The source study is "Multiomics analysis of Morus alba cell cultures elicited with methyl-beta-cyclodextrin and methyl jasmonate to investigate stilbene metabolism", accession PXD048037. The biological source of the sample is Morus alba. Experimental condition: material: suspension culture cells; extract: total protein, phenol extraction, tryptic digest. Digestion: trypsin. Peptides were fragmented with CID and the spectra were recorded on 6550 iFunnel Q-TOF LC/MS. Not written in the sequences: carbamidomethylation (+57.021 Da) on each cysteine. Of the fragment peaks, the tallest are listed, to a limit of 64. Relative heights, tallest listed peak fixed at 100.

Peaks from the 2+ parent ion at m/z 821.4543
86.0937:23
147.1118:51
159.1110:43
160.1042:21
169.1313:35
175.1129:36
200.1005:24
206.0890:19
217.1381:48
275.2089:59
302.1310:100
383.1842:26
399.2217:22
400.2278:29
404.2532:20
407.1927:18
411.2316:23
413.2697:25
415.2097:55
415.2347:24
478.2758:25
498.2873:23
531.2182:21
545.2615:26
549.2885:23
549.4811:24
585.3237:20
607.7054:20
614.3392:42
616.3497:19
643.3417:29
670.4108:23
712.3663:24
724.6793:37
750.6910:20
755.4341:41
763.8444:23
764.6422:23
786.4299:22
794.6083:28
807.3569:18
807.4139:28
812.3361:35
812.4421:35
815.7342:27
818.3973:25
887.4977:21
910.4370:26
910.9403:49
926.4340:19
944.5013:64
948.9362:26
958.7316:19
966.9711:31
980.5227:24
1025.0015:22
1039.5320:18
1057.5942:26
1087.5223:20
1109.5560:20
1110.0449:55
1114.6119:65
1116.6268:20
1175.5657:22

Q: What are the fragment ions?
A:
- 147.11: y1
- 275.21: y2
- 404.25: y3
- 786.43: y7
- 887.50: y8
- 944.50: y9
- 1057.59: y10
- 1114.61: y11
- 614.34: y12++
- 302.13: b3
- 585.32: b6
- 755.43: b8
- 549.29: y11-NH3++
- 159.11: a2
- 812.44: precursor-H2O++
- 399.22: internal-DILG
- 86.09: Imm-L/I

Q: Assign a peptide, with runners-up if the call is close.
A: SVDILGLGTGPEVEKK (firm)

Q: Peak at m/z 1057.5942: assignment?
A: What appears at m/z 1057.5942 is y10, namely the last 10 residues (LGTGPEVEKK), charge 1+.

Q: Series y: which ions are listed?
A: y1, y2, y3, y7, y8, y9, y10, y11 and y12.

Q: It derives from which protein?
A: Leucine aminopeptidase 3 (L484_002874, W9RX96, Morus notabilis), residues 236 to 251.

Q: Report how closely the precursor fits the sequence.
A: The deviation from the calculated m/z of 821.4565 is -2.7 ppm.